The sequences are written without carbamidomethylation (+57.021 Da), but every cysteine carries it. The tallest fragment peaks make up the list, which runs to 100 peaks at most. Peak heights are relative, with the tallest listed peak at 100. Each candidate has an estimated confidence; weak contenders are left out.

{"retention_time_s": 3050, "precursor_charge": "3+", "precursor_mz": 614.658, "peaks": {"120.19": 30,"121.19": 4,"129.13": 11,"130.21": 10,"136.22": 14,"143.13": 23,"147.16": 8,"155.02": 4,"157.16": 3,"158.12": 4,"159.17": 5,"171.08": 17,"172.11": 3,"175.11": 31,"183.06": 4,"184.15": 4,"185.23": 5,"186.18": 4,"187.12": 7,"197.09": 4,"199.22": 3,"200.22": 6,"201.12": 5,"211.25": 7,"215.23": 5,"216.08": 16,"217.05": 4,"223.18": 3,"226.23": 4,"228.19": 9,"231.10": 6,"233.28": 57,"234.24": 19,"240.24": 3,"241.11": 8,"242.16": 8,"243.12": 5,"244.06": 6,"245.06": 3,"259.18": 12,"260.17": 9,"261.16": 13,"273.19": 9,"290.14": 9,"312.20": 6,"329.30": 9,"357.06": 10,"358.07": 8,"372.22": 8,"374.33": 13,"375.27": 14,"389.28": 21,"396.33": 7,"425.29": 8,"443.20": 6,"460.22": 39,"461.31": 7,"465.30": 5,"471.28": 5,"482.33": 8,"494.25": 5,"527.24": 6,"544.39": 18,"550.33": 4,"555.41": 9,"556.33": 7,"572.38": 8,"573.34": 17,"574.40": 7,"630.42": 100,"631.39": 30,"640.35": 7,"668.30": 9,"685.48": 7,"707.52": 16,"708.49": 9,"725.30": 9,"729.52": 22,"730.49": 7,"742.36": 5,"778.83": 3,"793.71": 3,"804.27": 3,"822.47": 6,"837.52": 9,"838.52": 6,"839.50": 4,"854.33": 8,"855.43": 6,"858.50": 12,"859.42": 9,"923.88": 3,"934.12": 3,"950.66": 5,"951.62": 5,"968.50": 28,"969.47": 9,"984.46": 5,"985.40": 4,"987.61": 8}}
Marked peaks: y6 = 630.42 | y4 = 460.22 | y1 = 175.11 | y6 13C = 631.39 | y7 = 729.52 | y3 = 389.28 | y5 = 573.34 | b2 = 216.08 | y8 = 858.50 | b6-NH3 = 668.30 | b7-NH3 = 725.30 | y2 = 290.14 | b3 = 329.30 | y3-NH3 = 372.22 | b5 = 572.38 | y9 = 987.61 | y4 13C = 461.31 | y7 13C = 730.49 | y5 13C = 574.40 | b6 = 685.48 | b3-NH3 = 312.20 | y4-NH3 = 443.20 | b9 = 984.46 | b7 = 742.36 | y9(2+) = 494.25 | y1-NH3 = 158.12 | y1-H2O = 157.16
Interpretation: TNIENIGLEEVGIAVDR
Reliability: almost certain, 99%
Modifications: none
Calculated mass: 1840.9531 Da
Matched intensity: 40%
Backbone bonds with an ion: 14 of 16
Neutral mass: 1840.952 Da

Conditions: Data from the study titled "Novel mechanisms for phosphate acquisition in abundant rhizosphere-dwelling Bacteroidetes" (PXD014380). Species sampled: Flavobacterium sp. 316. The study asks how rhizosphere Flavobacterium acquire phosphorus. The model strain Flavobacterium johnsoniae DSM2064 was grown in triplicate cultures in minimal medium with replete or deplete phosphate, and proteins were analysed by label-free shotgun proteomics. Sample details: strain: DSM2064 (UW101); treatment: phosphate replete; dose: 1.4 mM KH2PO4; medium: Minimal A medium with glucose. Protease for the digest: trypsin. Instrument of acquisition: Orbitrap Fusion ETD. Fragment m/z values are accurate only to about 0.5.